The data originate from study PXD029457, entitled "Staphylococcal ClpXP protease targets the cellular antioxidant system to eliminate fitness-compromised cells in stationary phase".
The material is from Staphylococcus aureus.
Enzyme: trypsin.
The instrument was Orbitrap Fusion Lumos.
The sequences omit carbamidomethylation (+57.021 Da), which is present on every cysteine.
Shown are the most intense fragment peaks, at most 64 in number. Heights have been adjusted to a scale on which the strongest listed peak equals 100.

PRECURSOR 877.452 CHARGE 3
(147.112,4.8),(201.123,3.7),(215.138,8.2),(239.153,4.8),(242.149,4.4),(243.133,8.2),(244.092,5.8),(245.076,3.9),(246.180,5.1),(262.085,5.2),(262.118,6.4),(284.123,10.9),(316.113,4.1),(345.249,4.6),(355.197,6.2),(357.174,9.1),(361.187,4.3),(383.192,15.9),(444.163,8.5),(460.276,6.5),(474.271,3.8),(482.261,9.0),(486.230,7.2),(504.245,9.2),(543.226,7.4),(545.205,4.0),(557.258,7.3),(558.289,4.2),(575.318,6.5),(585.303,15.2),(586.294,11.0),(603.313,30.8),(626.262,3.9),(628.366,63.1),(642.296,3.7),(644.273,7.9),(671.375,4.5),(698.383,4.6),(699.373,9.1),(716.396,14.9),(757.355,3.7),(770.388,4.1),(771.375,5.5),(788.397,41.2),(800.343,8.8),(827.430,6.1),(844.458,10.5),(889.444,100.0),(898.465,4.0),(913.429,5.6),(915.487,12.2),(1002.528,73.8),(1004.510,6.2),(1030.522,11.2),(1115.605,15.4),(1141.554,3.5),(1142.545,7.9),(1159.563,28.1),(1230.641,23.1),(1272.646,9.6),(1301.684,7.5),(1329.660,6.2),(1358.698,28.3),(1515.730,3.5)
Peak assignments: 147.11 y1, 246.18 y2, 345.25 y3, 460.28 y4, 628.37 y6, 788.40 y7, 889.44 y8, 1002.53 y9, 1115.61 y10, 1230.64 y11, 1301.68 y12, 1358.70 y13, 243.13 b2, 504.25 b4, 603.31 b5, 716.40 b6, 844.46 b7, 915.49 b8, 1030.52 b9, 1159.56 b10, 1272.65 b11, 1329.66 b12, 1515.73 b14, 770.39 y7-18, 771.38 y7-17, 486.23 b4-18, 585.30 b5-18, 698.38 b6-18, 699.37 b6-17, 827.43 b7-17, 898.47 b8-17, 1141.55 b10-18, 1142.55 b10-17, 215.14 a2, 575.32 a5, 242.15 internal IQ, 244.09 internal GAD, 245.08 internal DE, 262.09 internal TC, 262.12 internal FN, 284.12 internal PAD, 316.11 internal ADE, 357.17 internal IGAD, 361.19 internal FNV, 383.19 internal PADV, 474.27 internal LFNV, 482.26 internal PADVV
Best match: ELFNVIQADEIGADIITCPADVVK - very high
PTMs: only the fixed ones | Elemental formula: C116H188N28O39S | Calculated mass: 2629.3309 Da | Matched intensity: 87% | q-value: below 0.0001 | Measured neutral mass: 2629.334 Da